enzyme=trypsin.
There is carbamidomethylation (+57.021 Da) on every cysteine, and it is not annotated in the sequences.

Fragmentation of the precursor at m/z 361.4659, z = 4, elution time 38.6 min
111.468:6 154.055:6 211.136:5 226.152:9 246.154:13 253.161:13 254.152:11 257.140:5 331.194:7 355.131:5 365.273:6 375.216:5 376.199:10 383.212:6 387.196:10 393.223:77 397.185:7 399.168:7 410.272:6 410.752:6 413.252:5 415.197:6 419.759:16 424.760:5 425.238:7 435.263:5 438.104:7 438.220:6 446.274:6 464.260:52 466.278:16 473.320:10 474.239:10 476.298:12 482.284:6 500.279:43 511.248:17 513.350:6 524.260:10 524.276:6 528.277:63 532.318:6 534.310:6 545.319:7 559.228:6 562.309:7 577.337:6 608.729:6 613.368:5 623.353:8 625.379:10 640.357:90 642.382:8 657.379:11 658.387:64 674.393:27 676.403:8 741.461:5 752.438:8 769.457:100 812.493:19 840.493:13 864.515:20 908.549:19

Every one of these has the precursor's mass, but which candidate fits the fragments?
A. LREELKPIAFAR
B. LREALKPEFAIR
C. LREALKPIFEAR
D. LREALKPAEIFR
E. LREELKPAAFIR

Answer: A, LREELKPIAFAR.

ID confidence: 99%
Annotation: {"226.152": "internal KP", "246.154": "y2", "253.161": "b2-NH3", "376.199": "y3-NH3", "393.223": "y3", "410.272": "internal KPIA", "424.760": "b7-H2O++", "425.238": "b7-NH3++", "464.260": "y4", "500.279": "a4", "511.248": "b4-NH3", "528.277": "b4", "577.337": "y5", "623.353": "b5-H2O", "657.379": "y6-NH3", "674.393": "y6", "741.461": "a6", "752.438": "b6-NH3", "769.457": "b6"}